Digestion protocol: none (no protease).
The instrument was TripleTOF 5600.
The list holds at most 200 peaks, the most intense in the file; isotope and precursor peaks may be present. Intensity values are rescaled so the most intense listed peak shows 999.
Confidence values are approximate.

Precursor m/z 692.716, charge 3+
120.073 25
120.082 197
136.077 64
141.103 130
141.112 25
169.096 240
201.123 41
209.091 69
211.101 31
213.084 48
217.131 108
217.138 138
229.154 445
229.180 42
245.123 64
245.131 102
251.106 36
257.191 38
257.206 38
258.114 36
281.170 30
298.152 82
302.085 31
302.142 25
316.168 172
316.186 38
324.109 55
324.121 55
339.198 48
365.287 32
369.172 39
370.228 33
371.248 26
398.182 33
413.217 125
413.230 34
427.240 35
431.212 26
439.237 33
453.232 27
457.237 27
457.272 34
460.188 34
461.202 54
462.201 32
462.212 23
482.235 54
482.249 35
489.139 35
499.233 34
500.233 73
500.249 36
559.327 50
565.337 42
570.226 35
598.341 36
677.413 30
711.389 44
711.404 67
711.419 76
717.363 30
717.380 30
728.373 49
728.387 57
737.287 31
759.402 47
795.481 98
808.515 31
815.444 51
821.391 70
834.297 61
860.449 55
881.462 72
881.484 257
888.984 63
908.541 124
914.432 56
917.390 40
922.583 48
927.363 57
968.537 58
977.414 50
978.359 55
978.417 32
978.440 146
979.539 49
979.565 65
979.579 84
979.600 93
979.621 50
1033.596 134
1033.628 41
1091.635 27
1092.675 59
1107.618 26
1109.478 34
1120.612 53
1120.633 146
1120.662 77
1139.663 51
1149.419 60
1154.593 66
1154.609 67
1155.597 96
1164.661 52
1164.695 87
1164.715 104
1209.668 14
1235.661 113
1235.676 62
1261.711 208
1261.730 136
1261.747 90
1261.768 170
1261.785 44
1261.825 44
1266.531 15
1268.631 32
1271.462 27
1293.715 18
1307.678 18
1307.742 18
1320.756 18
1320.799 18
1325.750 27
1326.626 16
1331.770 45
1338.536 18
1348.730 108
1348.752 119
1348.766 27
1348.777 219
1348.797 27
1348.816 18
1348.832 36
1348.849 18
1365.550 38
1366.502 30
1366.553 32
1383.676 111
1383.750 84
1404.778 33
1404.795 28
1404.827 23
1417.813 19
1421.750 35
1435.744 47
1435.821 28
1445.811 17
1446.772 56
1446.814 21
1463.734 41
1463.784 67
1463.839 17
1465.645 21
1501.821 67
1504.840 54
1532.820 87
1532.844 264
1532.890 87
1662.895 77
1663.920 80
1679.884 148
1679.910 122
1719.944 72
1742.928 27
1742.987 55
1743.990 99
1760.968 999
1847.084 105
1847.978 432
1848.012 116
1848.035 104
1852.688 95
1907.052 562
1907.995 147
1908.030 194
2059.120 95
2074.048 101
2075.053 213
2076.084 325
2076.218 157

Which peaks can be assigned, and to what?
229.154	y2
908.541	y8
979.565	y9
1164.695	y11
1261.730	y12
1348.777	y13
1463.784	y14
1663.920	y16
1760.968	y17
1908.030	y18
169.096	b2
316.168	b3
413.217	b4
500.249	b5
728.373	b7
1719.944	b17
860.449	b17^2+
1847.978	b18
1331.770	y13-NH3
1445.811	y14-H2O
1446.772	y14-NH3
1742.987	y17-H2O
298.152	b3-H2O
482.235	b5-H2O
141.103	a2
500.233	int. PSLDS
120.082	Imm-F
1446.814	y14-H2O M+1
1743.990	y17-H2O M+1

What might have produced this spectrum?
APFPSLDSPGKAIRGPQQPI (prob. 99%)

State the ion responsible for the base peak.
That peak, m/z 1760.968, is y17: the last 17 residues (PSLDSPGKAIRGPQQPI), charge 1+.